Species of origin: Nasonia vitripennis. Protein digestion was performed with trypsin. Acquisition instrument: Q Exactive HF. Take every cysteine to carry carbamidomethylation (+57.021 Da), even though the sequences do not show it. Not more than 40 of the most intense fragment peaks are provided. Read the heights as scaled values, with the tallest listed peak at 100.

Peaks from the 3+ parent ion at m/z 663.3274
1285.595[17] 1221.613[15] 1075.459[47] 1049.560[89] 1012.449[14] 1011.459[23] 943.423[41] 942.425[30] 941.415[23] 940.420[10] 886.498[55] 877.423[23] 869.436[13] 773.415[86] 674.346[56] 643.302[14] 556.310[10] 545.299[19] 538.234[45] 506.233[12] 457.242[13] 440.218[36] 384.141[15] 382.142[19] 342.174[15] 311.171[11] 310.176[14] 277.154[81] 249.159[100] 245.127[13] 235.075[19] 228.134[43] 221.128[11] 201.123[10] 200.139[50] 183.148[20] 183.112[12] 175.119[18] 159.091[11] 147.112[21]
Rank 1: NLNITFPIPDM[Oxidation]QEHFR
Match probability: 0.90
Chemical formula: C89H134N24O26S | Error: -0.9 ppm | Cleavages seen: 6 of 15 | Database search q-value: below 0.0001 | Neutral mass: 1986.960 Da | Stretches of unproven order: N1-L2, I4-T5, P7-I8, P9-F15
Peak assignments: [(175.12, "y1"), (200.14, "a2"), (228.13, "b2"), (342.17, "b3"), (506.23, "y8-CH4SO++"), (538.23, "y8++"), (556.31, "b5"), (643.30, "y10++"), (1011.46, "y8-CH4SO"), (1075.46, "y8"), (1285.60, "y10")]
Probable co-eluting peptide: YLYLVELQER [z=2] - b2 277.15, b3 440.22, y4 545.30, y5 674.35, y6 773.42, y7 886.50, y8 1049.56